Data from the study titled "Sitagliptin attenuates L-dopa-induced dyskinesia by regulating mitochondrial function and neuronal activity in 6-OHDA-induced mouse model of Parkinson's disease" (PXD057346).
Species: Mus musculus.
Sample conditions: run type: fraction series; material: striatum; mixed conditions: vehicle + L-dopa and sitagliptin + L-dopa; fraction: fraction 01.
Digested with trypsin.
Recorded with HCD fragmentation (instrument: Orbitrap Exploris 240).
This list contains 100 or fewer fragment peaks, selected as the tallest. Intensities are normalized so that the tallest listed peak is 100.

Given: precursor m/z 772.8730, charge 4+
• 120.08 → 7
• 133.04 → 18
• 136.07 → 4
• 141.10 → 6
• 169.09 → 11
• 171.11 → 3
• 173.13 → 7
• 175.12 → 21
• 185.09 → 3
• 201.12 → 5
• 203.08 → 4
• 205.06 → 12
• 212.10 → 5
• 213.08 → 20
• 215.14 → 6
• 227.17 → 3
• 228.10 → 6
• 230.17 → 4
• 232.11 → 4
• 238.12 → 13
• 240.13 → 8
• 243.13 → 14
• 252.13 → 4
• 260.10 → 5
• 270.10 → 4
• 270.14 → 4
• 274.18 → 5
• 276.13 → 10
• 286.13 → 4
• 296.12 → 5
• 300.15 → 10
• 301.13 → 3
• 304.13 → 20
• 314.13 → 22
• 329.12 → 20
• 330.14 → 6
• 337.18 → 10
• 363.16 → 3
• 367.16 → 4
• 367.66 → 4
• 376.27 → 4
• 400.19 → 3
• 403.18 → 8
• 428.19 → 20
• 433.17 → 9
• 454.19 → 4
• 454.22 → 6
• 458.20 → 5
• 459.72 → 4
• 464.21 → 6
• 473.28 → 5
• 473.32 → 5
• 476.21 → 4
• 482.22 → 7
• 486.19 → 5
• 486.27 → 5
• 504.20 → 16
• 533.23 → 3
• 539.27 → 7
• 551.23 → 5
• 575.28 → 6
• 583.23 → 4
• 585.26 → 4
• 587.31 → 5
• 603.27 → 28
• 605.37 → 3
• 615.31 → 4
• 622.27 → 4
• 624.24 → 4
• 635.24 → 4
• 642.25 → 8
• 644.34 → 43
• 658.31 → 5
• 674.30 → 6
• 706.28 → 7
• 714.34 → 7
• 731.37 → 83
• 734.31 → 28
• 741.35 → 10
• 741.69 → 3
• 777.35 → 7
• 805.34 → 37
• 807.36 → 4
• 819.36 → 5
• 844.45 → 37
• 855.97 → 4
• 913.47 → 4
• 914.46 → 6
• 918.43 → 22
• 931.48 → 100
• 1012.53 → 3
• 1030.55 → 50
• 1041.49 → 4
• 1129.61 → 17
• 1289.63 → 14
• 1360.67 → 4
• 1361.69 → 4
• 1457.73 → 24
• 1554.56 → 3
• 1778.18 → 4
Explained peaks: y1 +R at 175.12; y2 +V at 274.18; y4 +QA at 473.28; y5 +N at 587.31; y6 +G at 644.34; y7 +S at 731.37; y8 +L at 844.45; y9 +S at 931.48; y10 +V at 1030.55; y11 +V at 1129.61; y12 +C(cam) at 1289.63; y13 +A at 1360.67; y14 +P at 1457.73; b2 +M(ox)G at 205.06; b3 +V at 304.13; b4 +E at 433.17; b5 +A at 504.20; b6 +V at 603.27; b7 +M at 734.31; b8 +A at 805.34; b9 +L at 918.43; y7-NH3 at 714.34; y9-H2O at 913.47; y9-NH3 at 914.46; y10-H2O at 1012.53; b3-CH4SO at 240.13; b5-H2O at 486.19; b6-CH4SO at 539.27; b6-H2O at 585.26; b8-CH4SO at 741.35; a3 at 276.13; a5 at 476.21; a6 at 575.28; a8 at 777.35; internal PA-CO at 141.10; internal PA at 169.09; internal AV at 171.11; internal SL-CO at 173.13; internal PD-CO at 185.09; internal SL at 201.12; internal MA at 203.08; internal PD at 213.08; internal LE-CO at 215.14; internal LL at 227.17; internal C(cam)V-CO at 232.11; internal LE at 243.13; internal TPA-H2O at 252.13; internal C(cam)V at 260.10; internal TPA at 270.14; internal GVE at 286.13; internal TPD-H2O at 296.12; internal VEA at 300.15; internal TPD at 314.13; internal PAC(cam) at 329.12; internal PAC(cam)V at 428.19; internal PDTPA at 482.22; internal PDTPAC(cam) at 642.25; C(cam) immonium at 133.04
Leading candidate: M(ox)GVEAVMALLEGTPDTPAC(cam)VVSLSGNQAVR
Certainty: confident, 99%
PTMs: oxidation on M1 and carbamidomethylation on C19; Chemical formula: C129H218N36O45S3; Calculated mass: 3087.5039 Da; Error: -13.3 ppm; Explained intensity: 81%; Bond coverage: 21 of 29; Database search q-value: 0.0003